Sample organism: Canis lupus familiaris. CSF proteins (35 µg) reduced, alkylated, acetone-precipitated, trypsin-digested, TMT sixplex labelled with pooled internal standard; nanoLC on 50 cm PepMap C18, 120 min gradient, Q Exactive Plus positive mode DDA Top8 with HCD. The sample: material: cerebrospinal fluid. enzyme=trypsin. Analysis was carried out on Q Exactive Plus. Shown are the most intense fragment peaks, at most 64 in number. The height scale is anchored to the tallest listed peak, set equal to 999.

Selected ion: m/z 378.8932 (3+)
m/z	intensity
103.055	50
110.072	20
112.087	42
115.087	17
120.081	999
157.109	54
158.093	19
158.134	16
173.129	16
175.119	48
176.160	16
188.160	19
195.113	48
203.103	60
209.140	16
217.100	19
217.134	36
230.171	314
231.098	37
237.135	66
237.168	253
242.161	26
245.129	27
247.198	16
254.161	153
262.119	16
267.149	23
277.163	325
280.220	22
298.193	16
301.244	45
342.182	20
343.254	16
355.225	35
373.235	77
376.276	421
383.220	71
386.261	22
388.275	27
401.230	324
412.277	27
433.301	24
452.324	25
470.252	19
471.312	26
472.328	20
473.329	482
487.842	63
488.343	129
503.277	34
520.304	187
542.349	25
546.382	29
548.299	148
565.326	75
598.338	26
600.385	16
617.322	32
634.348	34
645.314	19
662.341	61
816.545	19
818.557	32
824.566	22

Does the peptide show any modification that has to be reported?
Yes. Mods: a TMT 6/10/11-plex tag on K7.

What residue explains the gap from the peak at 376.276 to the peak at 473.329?
The interval measures 97.053 and matches proline (P), residue mass 97.053.

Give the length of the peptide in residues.
The peptide has 7 residues.

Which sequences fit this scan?
  RPFFNPK(+229.16): near certain, 98%

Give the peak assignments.
376.276: y1 | 473.329: y2 | 237.168: y2^2+ | 254.161: b2 | 401.230: b3 | 548.299: b4 | 662.341: b5 | 237.135: b2-NH3 | 383.220: b3-H2O | 645.314: b5-NH3 | 373.235: a3 | 520.304: a4 | 634.348: a5 | 217.134: int(PF-CO) | 245.129: int(PF) | 262.119: int(FN) | 112.087: R-NH3 immonium | 120.081: F immonium | 230.171: intact tag

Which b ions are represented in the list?
b2, b3, b4 and b5.